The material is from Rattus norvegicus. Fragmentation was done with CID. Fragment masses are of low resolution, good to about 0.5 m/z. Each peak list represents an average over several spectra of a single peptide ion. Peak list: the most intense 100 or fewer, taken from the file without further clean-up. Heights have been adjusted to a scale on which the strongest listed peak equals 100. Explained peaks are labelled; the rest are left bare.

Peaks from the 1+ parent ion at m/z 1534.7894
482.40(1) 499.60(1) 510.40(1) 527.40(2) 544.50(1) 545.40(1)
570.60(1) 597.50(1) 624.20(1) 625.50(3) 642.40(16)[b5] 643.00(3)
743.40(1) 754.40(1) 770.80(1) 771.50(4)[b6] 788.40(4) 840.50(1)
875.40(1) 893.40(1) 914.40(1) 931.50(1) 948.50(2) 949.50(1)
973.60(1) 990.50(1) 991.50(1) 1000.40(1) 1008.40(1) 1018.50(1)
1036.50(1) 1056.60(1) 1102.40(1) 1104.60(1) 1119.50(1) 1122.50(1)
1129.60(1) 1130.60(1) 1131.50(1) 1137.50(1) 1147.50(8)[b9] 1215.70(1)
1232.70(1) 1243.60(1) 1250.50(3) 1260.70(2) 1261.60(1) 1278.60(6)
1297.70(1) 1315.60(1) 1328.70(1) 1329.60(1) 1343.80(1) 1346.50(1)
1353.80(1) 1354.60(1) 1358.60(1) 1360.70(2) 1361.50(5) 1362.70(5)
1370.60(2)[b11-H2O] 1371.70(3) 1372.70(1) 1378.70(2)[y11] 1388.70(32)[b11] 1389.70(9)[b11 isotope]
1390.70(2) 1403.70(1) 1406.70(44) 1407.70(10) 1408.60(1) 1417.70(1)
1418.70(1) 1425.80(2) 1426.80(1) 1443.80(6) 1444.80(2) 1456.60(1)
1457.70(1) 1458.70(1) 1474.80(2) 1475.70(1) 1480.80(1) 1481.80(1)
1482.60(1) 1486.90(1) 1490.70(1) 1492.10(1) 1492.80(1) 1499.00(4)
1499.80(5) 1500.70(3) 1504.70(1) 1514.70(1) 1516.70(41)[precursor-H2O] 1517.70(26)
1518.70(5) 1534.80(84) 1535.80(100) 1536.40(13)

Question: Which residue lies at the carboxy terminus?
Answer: Lysine, symbol K.

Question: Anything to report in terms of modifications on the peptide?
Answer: Yes. Present: carbamidomethylation on C7.

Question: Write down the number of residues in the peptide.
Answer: The peptide has 12 residues.

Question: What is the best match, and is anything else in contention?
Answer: {"RKLEDEC(+57.02)SELKK": "confident, 99%"}

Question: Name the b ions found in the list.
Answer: b5, b6, b9 and b11.

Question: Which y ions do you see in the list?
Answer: y11.